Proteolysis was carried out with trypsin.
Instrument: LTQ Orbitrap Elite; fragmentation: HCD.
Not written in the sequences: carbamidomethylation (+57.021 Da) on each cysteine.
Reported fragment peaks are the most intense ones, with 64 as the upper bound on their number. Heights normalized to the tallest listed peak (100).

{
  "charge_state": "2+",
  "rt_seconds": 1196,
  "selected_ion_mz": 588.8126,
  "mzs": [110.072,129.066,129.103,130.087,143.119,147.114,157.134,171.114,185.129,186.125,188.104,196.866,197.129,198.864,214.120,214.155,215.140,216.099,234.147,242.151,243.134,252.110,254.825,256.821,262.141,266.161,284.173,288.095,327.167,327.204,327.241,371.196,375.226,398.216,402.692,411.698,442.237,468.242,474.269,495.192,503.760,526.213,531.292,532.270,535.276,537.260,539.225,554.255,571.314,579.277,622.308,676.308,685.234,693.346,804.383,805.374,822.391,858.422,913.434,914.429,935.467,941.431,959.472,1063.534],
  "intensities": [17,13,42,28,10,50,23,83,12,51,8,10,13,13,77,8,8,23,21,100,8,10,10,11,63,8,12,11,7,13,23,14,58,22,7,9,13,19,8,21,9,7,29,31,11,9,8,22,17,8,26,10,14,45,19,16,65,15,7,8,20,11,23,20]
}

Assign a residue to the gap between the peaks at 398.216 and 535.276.
The gap amounts to 137.060; the matching residue is histidine (H) at residue mass 137.059.

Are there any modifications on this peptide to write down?
The answer is no.

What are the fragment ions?
110.07 H immonium; 129.07 int GA; 129.10 y1-H2O+; 130.09 y1-NH3+; 143.12 a2+; 147.11 y1+; 157.13 int AI-CO; 171.11 b2+; 185.13 int AI; 214.16 a3+; 215.14 int IE-CO; 242.15 b3+; 243.13 int IE; 252.11 int HN; 266.16 y2-H2O+; 284.17 y2+; 371.20 int GAIE; 398.22 y3+; 402.69 y7-H2O++; 411.70 y7++; 468.24 y8++; 503.76 y9++; 532.27 y10++; 535.28 y4+; 622.31 y5+; 693.35 y6+; 804.38 y7-H2O+; 822.39 y7+; 935.47 y8+; 1063.53 y10+

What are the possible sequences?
{"IGAIEASHNHK": "high"}

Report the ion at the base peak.
The annotation at m/z 242.151 is b3+, which stands for the first 3 residues (IGA), charge 1+.